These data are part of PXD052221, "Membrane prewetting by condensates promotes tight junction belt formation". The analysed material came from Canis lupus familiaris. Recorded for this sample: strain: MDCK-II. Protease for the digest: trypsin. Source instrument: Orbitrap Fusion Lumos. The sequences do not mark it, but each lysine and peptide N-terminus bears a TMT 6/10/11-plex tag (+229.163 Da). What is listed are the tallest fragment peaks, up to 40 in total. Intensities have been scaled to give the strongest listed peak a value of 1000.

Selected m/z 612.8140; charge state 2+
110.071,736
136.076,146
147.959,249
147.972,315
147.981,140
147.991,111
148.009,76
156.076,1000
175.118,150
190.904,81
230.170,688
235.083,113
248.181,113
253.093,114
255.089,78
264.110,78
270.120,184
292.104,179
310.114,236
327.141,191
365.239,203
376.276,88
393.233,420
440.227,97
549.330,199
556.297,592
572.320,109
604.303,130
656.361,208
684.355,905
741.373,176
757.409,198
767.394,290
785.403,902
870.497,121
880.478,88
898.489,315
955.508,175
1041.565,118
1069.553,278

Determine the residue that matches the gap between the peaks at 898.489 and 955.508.
The gap amounts to 57.019; the matching residue is glycine (G) at residue mass 57.021.

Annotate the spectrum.
ion	m/z
Imm-H	110.071
Imm-Y	136.076
y1	156.076
whole tag	230.170
y2-NH3	253.093
y2	270.120
y3-NH3	310.114
y3	327.141
a1	365.239
b1	393.233
y4	440.227
b2	556.297
p-NH3++	604.303
a3	656.361
b3	684.355
a4	757.409
b4-H2O	767.394
b4	785.403
a5	870.497
b5-H2O	880.478
b5	898.489
b6	955.508
b7	1069.553

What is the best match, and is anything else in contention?
1. YYQTIGNH, confident

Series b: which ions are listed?
b1, b2, b3, b4, b5, b6 and b7.

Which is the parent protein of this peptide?
26S proteasome non-ATPase regulatory subunit 13 (PSMD13, A0A8C0TIV2), residues 162 to 169.

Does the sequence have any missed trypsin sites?
None present.

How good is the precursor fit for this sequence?
The expected m/z is 612.8142, making the error -0.3 ppm.